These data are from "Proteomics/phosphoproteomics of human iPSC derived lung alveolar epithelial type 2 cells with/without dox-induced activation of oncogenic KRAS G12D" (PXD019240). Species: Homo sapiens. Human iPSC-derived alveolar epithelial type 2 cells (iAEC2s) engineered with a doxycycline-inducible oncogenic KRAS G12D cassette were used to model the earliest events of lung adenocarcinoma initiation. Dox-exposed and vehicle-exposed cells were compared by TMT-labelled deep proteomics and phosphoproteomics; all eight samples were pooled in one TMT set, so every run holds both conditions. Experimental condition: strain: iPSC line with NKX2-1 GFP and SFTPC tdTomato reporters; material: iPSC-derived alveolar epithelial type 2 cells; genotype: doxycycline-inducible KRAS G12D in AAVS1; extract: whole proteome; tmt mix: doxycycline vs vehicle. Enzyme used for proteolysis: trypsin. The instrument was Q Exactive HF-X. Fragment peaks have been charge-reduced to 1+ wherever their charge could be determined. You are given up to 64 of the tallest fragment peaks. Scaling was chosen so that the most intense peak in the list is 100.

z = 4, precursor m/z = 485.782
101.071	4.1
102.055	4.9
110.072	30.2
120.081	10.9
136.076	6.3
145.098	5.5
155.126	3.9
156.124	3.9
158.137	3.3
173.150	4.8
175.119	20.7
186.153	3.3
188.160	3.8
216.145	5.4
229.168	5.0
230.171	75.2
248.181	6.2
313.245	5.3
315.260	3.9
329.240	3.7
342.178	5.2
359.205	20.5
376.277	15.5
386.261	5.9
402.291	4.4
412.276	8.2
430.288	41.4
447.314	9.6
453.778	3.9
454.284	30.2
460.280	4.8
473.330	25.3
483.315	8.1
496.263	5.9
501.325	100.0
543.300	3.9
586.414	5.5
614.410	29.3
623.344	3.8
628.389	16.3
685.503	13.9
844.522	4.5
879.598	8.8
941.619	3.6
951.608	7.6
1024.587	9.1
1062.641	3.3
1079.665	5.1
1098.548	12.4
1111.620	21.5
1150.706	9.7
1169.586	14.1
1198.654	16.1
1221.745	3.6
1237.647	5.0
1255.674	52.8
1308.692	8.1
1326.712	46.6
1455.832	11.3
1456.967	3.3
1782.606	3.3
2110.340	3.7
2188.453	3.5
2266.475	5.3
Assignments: 175.119 -> y1, 359.205 -> y3, 496.263 -> y4, 1024.587 -> y7, 1111.620 -> y8, 1198.654 -> y9, 1255.674 -> y10, 1326.712 -> y11, 430.288 -> b2, 501.325 -> b3, 614.410 -> b4, 342.178 -> y3-NH3, 1308.692 -> y11-H2O, 412.276 -> b2-H2O, 483.315 -> b3-H2O, 315.260 -> a1, 402.291 -> a2, 473.330 -> a3, 586.414 -> a4, 110.072 -> immonium H, 230.171 -> tag ion
Top candidate: [+229.1629]-LSAIAGSSGNK[+229.1629]HPSR
Confidence: 99%
Lower-ranked matches: -
Formula: C77[13C]8H144N24[15N]2O25 | Matched intensity: 64% | Cleavages seen: 10 of 14 | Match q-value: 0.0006 | Protein: Signal-induced proliferation-associated 1-like protein 3 (SIPA1L3, O60292) | Position in protein: 1232-1246 | Precursor neutral mass: 1939.099 Da | Order not fixed by the main ion series: L1-S2, G9-K11, P13-S14